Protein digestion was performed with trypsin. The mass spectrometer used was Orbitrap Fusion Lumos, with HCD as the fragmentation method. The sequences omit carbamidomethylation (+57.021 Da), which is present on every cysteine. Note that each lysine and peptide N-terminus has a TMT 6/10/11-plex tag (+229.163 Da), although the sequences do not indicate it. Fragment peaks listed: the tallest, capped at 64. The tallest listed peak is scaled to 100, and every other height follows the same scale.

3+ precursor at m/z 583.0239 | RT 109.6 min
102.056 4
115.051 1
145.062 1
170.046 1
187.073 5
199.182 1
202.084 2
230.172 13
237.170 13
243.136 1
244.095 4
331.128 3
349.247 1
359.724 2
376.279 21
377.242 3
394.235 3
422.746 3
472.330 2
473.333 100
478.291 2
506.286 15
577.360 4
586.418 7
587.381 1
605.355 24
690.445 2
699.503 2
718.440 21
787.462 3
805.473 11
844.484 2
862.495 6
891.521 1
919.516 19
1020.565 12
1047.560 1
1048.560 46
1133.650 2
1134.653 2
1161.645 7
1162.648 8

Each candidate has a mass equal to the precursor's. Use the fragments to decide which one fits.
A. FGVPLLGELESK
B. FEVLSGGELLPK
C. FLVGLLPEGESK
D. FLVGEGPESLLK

B, peptide FEVLSGGELLPK. Matched b and y fragment ions: 2 for A, 14 for B, 2 for C and 2 for D.

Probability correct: 0.99
Identified fragments:
* 102.06 = imm(E)
* 115.05 = int(GG)
* 145.06 = int(SG)
* 187.07 = int(GE)
* 202.08 = int(SGG)
* 230.17 = intact tag
* 237.17 = y2²⁺
* 243.14 = int(EL)
* 244.10 = int(GGE)
* 331.13 = int(SGGE)
* 349.25 = a1
* 376.28 = y1
* 377.24 = b1
* 473.33 = y2
* 478.29 = a2
* 506.29 = b2
* 577.36 = a3
* 586.42 = y3
* 605.36 = b3
* 690.45 = a4
* 699.50 = y4
* 718.44 = b4
* 787.46 = b5-H2O
* 805.47 = b5
* 844.48 = b6-H2O
* 862.50 = b6
* 891.52 = a7
* 919.52 = b7
* 1020.57 = a8
* 1048.56 = b8
* 1133.65 = a9
* 1134.65 = a9 M+1
* 1161.65 = b9
* 1162.65 = b9 M+1